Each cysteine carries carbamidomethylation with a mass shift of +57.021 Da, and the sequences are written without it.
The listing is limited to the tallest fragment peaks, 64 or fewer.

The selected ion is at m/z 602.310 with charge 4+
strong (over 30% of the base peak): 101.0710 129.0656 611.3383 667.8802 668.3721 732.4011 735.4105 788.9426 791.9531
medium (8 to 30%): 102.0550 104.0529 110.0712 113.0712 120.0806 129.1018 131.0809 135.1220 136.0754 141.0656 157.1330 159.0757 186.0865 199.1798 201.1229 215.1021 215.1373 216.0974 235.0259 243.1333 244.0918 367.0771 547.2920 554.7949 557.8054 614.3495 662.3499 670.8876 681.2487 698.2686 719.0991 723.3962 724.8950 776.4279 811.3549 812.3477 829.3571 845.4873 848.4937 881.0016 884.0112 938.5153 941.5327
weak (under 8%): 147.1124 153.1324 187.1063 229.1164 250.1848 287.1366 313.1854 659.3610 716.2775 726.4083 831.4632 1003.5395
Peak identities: y1 = 147.1124; y9^2+ = 554.7949; y10^2+ = 611.3383; y11^2+ = 667.8802; y12^2+ = 732.4011; y13^2+ = 788.9426; y14^2+ = 845.4873; y15^2+ = 881.0016; y16^2+ = 938.5153; b2 = 129.0656; b3 = 186.0865; b4 = 287.1366; b8 = 716.2775; y1-H2O = 129.1018; y11-NH3^2+ = 659.3610; y12-H2O^2+ = 723.3962; b8-H2O = 698.2686; b9-H2O = 811.3549; a2 = 101.0710; int(GT-CO) = 131.0809; int(GT-H2O) = 141.0656; int(GT) = 159.0757; int(LT) = 215.1373; int(TN) = 216.0974; int(IE) = 243.1333; int(NE) = 244.0918; immonium E = 102.0550; immonium M = 104.0529
Proposed peptide: GAGTNEDALIEILTTRTSRQMK picked at isotope +1
Reliability: possible
Alternative assignments: GAGTN[+0.9840]EDALIEILTTRTSRQMK - unlikely
Either deamidation, or the instrument picked a heavier isotope.
From protein: Annexin A3 (ANXA3, P12429)
Location: 105-126
Species: Homo sapiens
Neutral mass: 2405.211 Da (M+1 peak)

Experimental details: The sample originates from Homo sapiens. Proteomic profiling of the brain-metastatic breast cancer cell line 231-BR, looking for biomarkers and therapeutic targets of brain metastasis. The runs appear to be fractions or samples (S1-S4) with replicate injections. Digestion of the proteins employed trypsin. Note that fragmentation was by HCD.